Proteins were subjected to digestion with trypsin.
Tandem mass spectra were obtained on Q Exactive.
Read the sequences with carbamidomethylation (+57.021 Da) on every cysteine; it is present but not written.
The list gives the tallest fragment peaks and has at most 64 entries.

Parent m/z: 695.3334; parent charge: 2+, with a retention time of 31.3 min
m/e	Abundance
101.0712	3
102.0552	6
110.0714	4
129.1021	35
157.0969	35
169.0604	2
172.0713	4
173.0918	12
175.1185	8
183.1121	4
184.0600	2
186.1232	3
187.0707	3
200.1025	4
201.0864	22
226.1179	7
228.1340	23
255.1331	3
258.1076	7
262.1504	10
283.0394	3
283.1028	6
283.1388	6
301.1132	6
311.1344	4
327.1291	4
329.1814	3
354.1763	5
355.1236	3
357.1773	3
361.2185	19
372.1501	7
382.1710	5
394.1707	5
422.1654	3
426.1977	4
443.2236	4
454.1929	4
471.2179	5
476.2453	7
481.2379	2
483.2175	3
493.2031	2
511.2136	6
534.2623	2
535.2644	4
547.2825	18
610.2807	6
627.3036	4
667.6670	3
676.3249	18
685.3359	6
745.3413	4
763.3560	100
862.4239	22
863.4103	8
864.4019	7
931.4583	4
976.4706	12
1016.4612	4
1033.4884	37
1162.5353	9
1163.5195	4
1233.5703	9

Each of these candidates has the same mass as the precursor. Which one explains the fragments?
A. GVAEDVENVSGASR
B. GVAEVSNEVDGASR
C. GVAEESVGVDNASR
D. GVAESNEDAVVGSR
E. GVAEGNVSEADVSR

Choice E, GVAEGNVSEADVSR. Ion types: b and y; matched: 8 for A, 8 for B, 8 for C, 8 for D and 16 for E.

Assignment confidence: 0.99
Identified fragments: 102.0552 [immonium E] | 129.1021 [a2+] | 157.0969 [b2+] | 169.0604 [int EG-H2O] | 172.0713 [int GN] | 173.0918 [int AE-CO] | 175.1185 [y1+] | 187.0707 [int EG] | 201.0864 [int AE] | 228.1340 [b3+] | 258.1076 [int AEG] | 262.1504 [y2+] | 283.1028 [int EGN-H2O] | 301.1132 [int EGN] | 329.1814 [a4+] | 357.1773 [b4+] | 361.2185 [y3+] | 372.1501 [int AEGN] | 476.2453 [y4+] | 511.2136 [b6-NH3+] | 547.2825 [y5+] | 610.2807 [b7-NH3+] | 627.3036 [b7+] | 676.3249 [y6+] | 745.3413 [y7-H2O+] | 763.3560 [y7+] | 862.4239 [y8+] | 976.4706 [y9+] | 1016.4612 [y10-NH3+] | 1033.4884 [y10+] | 1162.5353 [y11+] | 1233.5703 [y12+]